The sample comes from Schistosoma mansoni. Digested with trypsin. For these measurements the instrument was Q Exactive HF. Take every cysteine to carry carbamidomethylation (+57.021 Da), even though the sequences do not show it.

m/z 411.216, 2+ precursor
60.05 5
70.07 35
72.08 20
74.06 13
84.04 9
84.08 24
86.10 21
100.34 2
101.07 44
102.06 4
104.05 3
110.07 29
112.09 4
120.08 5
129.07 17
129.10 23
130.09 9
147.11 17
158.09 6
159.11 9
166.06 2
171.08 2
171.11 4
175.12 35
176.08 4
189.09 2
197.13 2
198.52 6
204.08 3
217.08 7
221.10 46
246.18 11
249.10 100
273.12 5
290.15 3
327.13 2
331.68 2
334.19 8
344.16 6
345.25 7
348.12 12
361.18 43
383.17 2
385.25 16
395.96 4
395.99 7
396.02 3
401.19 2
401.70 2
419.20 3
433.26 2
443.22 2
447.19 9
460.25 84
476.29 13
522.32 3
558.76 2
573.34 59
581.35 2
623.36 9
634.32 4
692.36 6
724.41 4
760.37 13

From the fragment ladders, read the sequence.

The precursor at m/z 411.216, charge 2+, has a neutral mass of 820.417 Da.

In the y series, reading runs from the C-terminus and begins at water plus a proton (19.018):
y1 175.12: +156.10 = R
y2 290.15: +115.03 = D
y3 361.18: +71.03 = A
y4 460.25: +99.07 = V
y5 573.34: +113.09 = L/I
Subtract the last y ion from the whole peptide (MH+): 248.08 = a gap, perhaps M(+15.99) + T

These singly charged ions give only part of the sequence: [248.08]LVADR. Any L could be I.

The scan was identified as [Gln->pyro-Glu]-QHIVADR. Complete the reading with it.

248.08 = [Gln->pyro-Glu]-QH (calculated 248.091)
Whole peptide: calculated 820.419 Da, measured 820.417.

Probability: 99%
Fragment assignments: y1 = 175.12, y2 = 290.15, y3 = 361.18, y4 = 460.25, y5 = 573.34, b2 = 249.10, y1-17 = 158.09, y2-17 = 273.12, y3-17 = 344.16, y4-17 = 443.22, a1 = 84.04, a2 = 221.10, a3 = 334.19, int VA = 171.11, V immonium = 72.08, L/I immonium = 86.10, Q immonium = 101.07, H immonium = 110.07, R-17 immonium = 112.09